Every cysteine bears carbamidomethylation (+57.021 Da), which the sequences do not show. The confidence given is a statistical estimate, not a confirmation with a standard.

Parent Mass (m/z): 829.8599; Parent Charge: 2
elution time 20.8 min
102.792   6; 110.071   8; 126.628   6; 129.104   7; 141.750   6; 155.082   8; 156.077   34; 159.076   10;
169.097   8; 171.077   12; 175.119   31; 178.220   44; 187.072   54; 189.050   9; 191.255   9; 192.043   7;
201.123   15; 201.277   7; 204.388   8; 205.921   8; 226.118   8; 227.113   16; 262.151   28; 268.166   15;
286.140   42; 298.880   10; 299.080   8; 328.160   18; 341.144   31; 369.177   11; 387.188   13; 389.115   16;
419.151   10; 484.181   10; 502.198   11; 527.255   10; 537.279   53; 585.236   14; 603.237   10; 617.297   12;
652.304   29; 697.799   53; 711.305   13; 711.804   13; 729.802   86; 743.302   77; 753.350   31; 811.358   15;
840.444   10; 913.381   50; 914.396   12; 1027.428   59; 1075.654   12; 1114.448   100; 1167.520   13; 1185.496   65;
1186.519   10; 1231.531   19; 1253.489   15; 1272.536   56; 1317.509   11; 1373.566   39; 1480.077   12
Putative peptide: GEVTSASNCTDFQSR
Match confidence: 0.99
Mods: only the fixed ones
Chemical formula: C65H103N21O28S
Explained intensity: 49%
Cleavages seen: 12 of 14
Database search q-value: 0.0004
Observed mass: 1657.705 Da
Peptide ends: one end was not made by the enzyme
Order not fixed by the main ion series: G1-E2, F12-Q13
Peak annotations:
  159.076 a2
  175.119 y1
  187.072 b2
  201.123 int. VT
  262.151 y2
  286.140 b3
  369.177 b4-18
  387.188 b4
  537.279 y4
  652.304 y5
  753.350 y6
  913.381 y7
  914.396 y7 M+1
  1027.428 y8
  1114.448 y9
  1185.496 y10
  1186.519 y10 M+1
  1272.536 y11
  1373.566 y12

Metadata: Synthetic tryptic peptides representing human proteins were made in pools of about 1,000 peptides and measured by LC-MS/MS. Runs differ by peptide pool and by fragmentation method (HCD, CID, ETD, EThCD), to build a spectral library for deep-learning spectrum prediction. Recorded for this sample: run type: standard; material: synthetic tryptic peptide pool. Setup: Orbitrap Fusion ETD, HCD. The peptides are synthetic standards.